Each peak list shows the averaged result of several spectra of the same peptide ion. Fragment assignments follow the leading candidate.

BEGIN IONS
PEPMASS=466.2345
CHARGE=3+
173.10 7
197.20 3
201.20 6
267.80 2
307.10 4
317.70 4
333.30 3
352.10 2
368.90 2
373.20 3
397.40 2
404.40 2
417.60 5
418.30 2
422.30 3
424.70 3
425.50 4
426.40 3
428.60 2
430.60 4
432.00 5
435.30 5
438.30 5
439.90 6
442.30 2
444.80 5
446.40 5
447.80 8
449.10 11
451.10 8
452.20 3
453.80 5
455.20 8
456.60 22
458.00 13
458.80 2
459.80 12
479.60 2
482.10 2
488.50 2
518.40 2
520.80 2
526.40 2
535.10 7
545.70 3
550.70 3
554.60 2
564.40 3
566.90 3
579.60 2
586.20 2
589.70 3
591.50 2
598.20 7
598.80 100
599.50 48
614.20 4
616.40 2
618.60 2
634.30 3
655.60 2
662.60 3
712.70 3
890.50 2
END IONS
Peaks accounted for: 307.10 y2+ +C[+57.0215]K, 422.30 y3+ +D, 634.30 y5+ +VI, 598.80 y10++, 201.20 b2+ +SL, 435.30 b4+ +PH, 564.40 b5+ +E, 173.10 a2+
Ranked matches:
  SLPHEQAVIDC[+57.0215]K (very high)
PTMs: carbamidomethylation on C11
Formula: C59H97N17O20S
Theoretical neutral mass: 1395.6816 Da
Bond coverage: 6 of 11
Protein match: Uncharacterized WD repeat-containing protein C25H1.08c (SPAC25H1.08c, O13982)
Taxon: Schizosaccharomyces pombe
Residues whose order the peaks leave open: S1-L2, P3-H4, Q6-A7, V8-I9, C11-K12

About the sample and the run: The analysed material came from Schizosaccharomyces pombe. The technique used to fragment the peptides was CID. Low-resolution MS/MS; allow 0.5 m/z on fragment masses.